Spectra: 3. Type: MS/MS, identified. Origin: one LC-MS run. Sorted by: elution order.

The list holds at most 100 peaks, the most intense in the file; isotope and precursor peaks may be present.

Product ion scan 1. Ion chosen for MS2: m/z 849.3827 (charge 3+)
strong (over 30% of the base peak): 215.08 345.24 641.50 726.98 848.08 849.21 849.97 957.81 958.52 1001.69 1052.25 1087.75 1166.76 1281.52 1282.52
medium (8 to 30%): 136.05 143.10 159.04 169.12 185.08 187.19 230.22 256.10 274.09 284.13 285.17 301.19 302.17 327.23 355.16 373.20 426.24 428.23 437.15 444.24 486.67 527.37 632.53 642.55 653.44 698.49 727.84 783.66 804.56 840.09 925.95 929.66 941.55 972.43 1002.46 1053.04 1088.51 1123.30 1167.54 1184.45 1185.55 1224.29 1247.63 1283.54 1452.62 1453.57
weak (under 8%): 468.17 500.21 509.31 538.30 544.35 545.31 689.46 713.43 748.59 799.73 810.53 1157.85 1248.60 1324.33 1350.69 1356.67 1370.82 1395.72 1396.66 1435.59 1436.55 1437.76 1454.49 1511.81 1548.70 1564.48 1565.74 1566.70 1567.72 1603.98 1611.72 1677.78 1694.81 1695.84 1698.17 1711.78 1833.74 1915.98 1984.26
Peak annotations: y19^2 at 1052.25 | y18^2 at 1001.69 | y20^2 at 1087.75 | y11 at 1281.52 | y11^2 at 641.50 | y11 13C at 1282.52 | b2 at 215.08 | b8^2 or a4 at 345.24 | y13^2 at 726.98 | y22^2 at 1166.76 | y17^2 at 957.81 | y8 at 972.43 | b3 at 302.17 | y6^2 at 327.23 | y14^2 at 783.66 | b3-18 at 284.13 | y16^2 at 929.66 | a2 or b4^2 at 187.19 | y23^2 at 1224.29 | y21^2 at 1123.30 | b4-18 at 355.16 | a3 at 274.09 | y13 at 1452.62 | y13 13C at 1453.57 | b4 at 373.20 | y8^2 at 486.67 | Imm-Y at 136.05 | y10 at 1184.45 | y12^2 at 698.49 | b5 at 444.24 | y6 at 653.44 | b5-18 at 426.24 | b13-18 at 1247.63 | y4 at 468.17 | b6 at 545.31 | b13-18 13C at 1248.60 | y12 at 1395.72 | y9^2 at 544.35 | y12 13C at 1396.66 | y14 at 1565.74 | y14 13C at 1566.70 | y13-17 at 1435.59 | y15 at 1694.81
Hits:
1) VDSAATSGYEIGNPPDYRGQSCMK: highly likely, 90%

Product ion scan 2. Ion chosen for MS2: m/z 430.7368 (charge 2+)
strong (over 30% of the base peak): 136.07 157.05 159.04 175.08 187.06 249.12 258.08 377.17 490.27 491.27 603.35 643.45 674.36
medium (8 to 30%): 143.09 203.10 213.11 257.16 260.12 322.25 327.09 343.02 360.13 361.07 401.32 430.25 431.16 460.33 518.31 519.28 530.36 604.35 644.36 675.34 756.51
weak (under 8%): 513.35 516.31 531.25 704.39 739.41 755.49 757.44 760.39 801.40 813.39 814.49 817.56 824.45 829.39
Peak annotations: b2 at 187.06 | a2 at 159.04 | y4 at 490.27 | y1 at 175.08 | y5 at 603.35 | y6 at 674.36 | b3 at 258.08 | y1-18 at 157.05 | y3 at 377.17 | y4 13C at 491.27 | y6 13C at 675.34 | y5 13C at 604.35 | y3-17 at 360.13 | y2-17 at 257.16
Hits:
1) DAALLCVR: highly likely, 90%

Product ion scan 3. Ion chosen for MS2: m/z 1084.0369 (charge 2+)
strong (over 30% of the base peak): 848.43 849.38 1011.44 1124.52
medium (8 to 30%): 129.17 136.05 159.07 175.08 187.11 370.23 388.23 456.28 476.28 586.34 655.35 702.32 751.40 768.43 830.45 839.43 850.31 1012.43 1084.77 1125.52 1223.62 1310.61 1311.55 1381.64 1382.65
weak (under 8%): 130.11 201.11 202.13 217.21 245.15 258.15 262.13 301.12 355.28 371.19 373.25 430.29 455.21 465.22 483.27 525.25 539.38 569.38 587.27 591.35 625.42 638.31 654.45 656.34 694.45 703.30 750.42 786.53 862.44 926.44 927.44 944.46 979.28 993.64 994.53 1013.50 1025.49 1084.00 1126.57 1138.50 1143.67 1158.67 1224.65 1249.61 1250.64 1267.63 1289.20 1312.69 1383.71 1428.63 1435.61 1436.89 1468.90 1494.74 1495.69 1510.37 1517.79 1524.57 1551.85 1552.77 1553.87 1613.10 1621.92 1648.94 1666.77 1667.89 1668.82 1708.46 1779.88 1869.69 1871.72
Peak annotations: y8 at 848.43 | y9 at 1011.44 | y8 13C at 849.38 | y10 at 1124.52 | y12 at 1310.61 | y13 at 1381.64 | y9 13C at 1012.43 | y13 13C at 1382.65 | y10 13C at 1125.52 | y1-18 at 129.17 | y12 13C at 1311.55 | b4-18 at 370.23 | a2 at 159.07 | y4 at 476.28 | b9-18 at 839.43 | b2 at 187.11 | y11 at 1223.62 | Imm-Y at 136.05 | b4 at 388.23 | b7-18 at 655.35 | y7 at 751.40 | y8-18 at 830.45 | b8-18 at 768.43 | b3 at 301.12 | b5-18 at 483.27 | b8 at 786.53 | y11 13C at 1224.65 | b11-18 at 1025.49 | y16 at 1666.77 | y16 13C at 1667.89 | b10-17 at 927.44 | y15 at 1551.85 | b10 at 944.46 | y15 13C at 1552.77 | b10-18 at 926.44 | y6 at 694.45 | y2 at 262.13 | y5 at 591.35 | y2-17 at 245.15 | y14 13C at 1495.69 | y14 at 1494.74 | y17 at 1779.88
Hits:
1) SVNSLDGLASVLYPGCDTLDK: highly likely, 90%

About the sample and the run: The sample was obtained from Homo sapiens. The study asks whether the two splice isoforms of CDC42, the ubiquitous (CDC42u) and the brain isoform (CDC42b), bind different partners. GFP-tagged constitutively active forms of each isoform, and a GFP-only control, were expressed in HEK cells and pulled down with GFP-Trap beads. Co-precipitated proteins were identified by LC-MS/MS with 4 replicates per condition. Conditions of this sample: strain: HEK; material: cell lysate; extract: GFP-Trap immunoprecipitation, on-bead trypsin/LysC digest; time: 2 days after transfection. Peptides were generated by digestion with trypsin. The instrument was Orbitrap Fusion, and the fragmentation method was HCD. Low-resolution MS/MS; allow 0.5 m/z on fragment masses.